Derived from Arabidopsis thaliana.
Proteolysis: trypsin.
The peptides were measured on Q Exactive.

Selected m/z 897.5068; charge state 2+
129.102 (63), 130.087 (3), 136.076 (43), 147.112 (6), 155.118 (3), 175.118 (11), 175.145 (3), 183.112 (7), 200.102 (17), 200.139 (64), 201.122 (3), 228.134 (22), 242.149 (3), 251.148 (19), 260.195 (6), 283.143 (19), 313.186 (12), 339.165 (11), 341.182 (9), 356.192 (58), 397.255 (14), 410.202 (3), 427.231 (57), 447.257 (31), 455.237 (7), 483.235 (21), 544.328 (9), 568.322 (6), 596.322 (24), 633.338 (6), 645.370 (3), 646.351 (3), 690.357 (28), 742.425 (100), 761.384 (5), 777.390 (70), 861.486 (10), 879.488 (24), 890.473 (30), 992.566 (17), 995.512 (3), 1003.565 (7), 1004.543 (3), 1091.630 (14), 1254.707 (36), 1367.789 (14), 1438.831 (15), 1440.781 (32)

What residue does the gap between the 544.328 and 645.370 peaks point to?
The match is threonine (T): gap 101.042, residue mass 101.048.

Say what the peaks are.
742.43: y6 | 200.14: a2 | 129.10: y1-H2O | 356.19: b3 | 427.23: b4 | 136.08: imm. Y | 1254.71: y10 | 447.26: int(AIYV) | 879.49: y7 | 596.32: int(PTFHL) | 228.13: b2 | 483.24: int(HPTF) | 251.15: int(LH) | 200.10: int(QA) | 992.57: y8 | 1438.83: y12 | 397.26: y3 | 1367.79: y11 | 1091.63: y9 | 313.19: int(LQA) | 339.17: b3-NH3 | 861.49: y7-H2O | 544.33: y4 | 260.20: y2 | 147.11: y1 | 242.15: int(LQ) | 645.37: y5 | 410.20: b4-NH3 | 130.09: y1-NH3

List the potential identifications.
NLQAIYVLHPTFHLK, firm

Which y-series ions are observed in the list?
y1, y2, y3, y4, y5, y6, y7, y8, y9, y10, y11 and y12.

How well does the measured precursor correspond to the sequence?
m/z (calc) = 897.5067; error = +0.1 ppm.